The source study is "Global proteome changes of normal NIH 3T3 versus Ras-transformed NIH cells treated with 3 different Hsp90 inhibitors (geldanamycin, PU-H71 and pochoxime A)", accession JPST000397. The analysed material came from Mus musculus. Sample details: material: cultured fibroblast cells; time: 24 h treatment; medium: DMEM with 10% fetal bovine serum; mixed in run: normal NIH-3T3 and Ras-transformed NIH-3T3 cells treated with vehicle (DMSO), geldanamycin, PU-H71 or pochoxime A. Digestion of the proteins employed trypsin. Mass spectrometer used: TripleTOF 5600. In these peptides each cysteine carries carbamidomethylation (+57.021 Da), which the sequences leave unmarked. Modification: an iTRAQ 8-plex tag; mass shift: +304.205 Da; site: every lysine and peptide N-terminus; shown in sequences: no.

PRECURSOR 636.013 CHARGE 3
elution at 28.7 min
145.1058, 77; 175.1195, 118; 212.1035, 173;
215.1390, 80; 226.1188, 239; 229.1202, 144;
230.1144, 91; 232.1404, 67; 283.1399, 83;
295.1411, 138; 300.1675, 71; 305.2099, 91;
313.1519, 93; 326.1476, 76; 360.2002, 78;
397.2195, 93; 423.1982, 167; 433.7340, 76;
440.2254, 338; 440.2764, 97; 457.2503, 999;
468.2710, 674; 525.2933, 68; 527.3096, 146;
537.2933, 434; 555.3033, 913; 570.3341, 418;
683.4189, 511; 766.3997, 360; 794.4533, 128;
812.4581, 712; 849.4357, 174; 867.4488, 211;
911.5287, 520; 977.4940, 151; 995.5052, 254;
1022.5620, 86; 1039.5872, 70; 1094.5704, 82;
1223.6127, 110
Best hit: YSPNTQVEILPQGR
How sure: 99%
PTMs: only the fixed ones; Chemical formula: C77[13C]7H136N23[15N]O26; Monoisotopic mass: 1905.0263 Da; Bond coverage: 12 of 13; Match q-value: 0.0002; Source protein: Macrophage-capping protein (Capg, P24452); Position in protein: 326-339; Order taken from the database: P3-N4
Matched peaks: 175.1195 y1, 212.1035 internal PN, 226.1188 internal PQ, 230.1144 internal TQ, 232.1404 y2, 283.1399 internal PQG, 295.1411 internal PNT-H2O, 305.2099 cleaved tag, 313.1519 internal PNT, 360.2002 y3, 440.2254 y4-NH3, 440.2764 a1, 457.2503 y4, 468.2710 b1, 527.3096 a2, 537.2933 b2-H2O, 555.3033 b2, 570.3341 y5, 683.4189 y6, 766.3997 b4, 794.4533 y7-H2O, 812.4581 y7, 849.4357 b5-H2O, 867.4488 b5, 911.5287 y8, 977.4940 b6-H2O, 995.5052 b6, 1022.5620 y9-NH3, 1039.5872 y9, 1094.5704 b7, 1223.6127 b8